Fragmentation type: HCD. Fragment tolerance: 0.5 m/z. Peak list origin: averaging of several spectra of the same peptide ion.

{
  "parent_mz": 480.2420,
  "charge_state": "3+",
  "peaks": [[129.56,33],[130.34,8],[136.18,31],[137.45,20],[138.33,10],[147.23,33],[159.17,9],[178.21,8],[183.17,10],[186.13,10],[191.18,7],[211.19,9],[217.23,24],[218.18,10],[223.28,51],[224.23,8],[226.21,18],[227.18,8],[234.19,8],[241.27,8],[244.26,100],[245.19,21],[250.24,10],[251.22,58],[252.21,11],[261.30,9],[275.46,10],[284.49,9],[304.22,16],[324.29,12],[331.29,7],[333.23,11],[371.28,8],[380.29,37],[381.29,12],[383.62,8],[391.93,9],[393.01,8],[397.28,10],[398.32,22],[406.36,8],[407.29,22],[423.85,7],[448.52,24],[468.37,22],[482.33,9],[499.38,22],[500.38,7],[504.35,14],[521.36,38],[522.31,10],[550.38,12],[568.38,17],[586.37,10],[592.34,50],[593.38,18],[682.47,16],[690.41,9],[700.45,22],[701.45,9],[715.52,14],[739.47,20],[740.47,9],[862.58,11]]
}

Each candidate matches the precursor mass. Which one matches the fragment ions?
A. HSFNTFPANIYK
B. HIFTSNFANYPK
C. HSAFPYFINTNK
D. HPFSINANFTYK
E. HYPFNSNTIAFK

B; HIFTSNFANYPK. Tally of matched b and y ions: 3 for A, 14 for B, 3 for C, 2 for D and 4 for E.

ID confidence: high
Peaks accounted for: 136.18 = imm. Y | 147.23 = y1 | 223.28 = a2 | 226.21 = y2-H2O | 244.26 = y2 | 250.24 = b4^2 | 251.22 = b2 | 261.30 = y4^2 | 380.29 = b3-H2O | 381.29 = b3-H2O+i | 398.32 = b3 | 407.29 = y3 | 499.38 = b4 | 500.38 = b4+i | 504.35 = y4-NH3 | 521.36 = y4 | 522.31 = y4+i | 568.38 = b5-H2O | 586.37 = b5 | 592.34 = y5 | 593.38 = y5+i | 682.47 = b6-H2O | 700.45 = b6 | 701.45 = b6+i | 739.47 = y6 | 740.47 = y6+i